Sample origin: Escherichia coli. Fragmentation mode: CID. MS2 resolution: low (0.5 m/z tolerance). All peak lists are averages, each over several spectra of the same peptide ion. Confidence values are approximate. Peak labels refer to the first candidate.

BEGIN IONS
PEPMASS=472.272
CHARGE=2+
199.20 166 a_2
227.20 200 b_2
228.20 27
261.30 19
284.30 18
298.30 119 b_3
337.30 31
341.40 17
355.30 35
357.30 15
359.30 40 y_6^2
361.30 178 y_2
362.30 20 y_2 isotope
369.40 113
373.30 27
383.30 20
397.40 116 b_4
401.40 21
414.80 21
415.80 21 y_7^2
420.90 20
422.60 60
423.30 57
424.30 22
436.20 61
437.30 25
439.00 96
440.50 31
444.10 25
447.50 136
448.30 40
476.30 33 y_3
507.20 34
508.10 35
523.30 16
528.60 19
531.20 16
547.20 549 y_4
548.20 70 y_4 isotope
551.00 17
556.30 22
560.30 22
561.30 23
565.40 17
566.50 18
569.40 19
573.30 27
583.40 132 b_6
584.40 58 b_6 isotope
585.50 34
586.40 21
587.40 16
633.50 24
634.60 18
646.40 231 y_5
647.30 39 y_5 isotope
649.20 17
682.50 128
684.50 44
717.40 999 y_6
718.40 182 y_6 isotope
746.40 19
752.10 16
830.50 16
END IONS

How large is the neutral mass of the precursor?
Take the m/z, subtract 1.00728, multiply what remains by 2, and you get 942.529 Da.

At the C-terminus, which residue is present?
R, arginine.

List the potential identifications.
- LLAVADWR - very high, 99%

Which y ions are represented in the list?
y2, y3, y4, y5, y6 and y7.

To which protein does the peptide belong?
Uncharacterized protein YnjA (ynjA, P76222), residues 97 to 104.

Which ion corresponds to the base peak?
For m/z 717.40, the assignment is y_6: the last 6 residues (AVADWR), charge 1+.

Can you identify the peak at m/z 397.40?
m/z: 397.40 | Ion: b_4 | Description: the first 4 residues (LLAV), charge 1+